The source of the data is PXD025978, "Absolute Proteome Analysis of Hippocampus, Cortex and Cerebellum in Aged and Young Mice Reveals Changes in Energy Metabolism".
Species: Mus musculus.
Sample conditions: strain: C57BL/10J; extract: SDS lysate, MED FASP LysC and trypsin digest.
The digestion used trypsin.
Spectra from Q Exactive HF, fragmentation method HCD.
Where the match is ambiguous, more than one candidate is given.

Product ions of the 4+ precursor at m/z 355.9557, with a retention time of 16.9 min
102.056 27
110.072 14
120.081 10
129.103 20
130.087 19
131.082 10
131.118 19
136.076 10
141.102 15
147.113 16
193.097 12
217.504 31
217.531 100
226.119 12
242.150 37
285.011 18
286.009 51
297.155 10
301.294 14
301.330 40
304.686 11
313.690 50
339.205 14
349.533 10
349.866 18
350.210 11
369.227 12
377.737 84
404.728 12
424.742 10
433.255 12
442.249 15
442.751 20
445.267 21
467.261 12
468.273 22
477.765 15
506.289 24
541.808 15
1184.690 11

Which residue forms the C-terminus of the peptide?
Lysine (K)

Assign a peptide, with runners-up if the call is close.
LQPAGAEPTRPRK
Assignment confidence: 0.99

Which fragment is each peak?
102.056,immonium E
129.103,y1-H2O
130.087,y1-NH3
147.113,y1
226.119,internal PAG
242.150,b2
297.155,internal QPA
339.205,b3
369.227,y6-NH3++
377.737,y6++
433.255,y7-H2O++
467.261,b5
506.289,y9++
541.808,y10++

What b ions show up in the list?
b2, b3 and b5.

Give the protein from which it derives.
Elongin-A (Eloa, Q8CB77), residues 461 to 473.

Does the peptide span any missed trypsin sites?
Missed cleavage count: 1; located after R12.